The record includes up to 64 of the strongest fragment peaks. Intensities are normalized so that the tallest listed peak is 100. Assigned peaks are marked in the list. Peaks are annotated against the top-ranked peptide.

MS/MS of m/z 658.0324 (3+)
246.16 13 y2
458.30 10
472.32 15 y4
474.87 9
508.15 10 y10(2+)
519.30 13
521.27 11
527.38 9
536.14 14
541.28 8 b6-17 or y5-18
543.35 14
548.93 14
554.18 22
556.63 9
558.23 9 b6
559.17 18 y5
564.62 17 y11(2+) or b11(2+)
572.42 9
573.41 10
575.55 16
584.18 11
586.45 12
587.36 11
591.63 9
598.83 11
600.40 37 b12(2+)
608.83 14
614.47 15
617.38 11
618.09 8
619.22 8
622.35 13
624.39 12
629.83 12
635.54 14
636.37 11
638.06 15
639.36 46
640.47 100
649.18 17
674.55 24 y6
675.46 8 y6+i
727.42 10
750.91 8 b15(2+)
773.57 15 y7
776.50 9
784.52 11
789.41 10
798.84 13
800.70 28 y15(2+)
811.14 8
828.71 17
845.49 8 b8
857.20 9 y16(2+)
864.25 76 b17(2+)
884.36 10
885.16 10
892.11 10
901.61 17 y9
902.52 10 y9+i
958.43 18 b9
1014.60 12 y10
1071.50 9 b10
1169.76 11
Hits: {"STAIANTWIIGAVDSILAR": 0.99}
Matched intensity: 37%
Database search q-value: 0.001
Observed mass: 1971.075 Da
Order not fixed by the main ion series: S1-A3, A5-N6, T7-W8, G11-A12, A18-R19

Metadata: The study's record names Bathymodiolus thermophilus and Bathymodiolus azoricus. The sample was digested using trypsin. The fragment scans are low resolution (about ±0.5 m/z).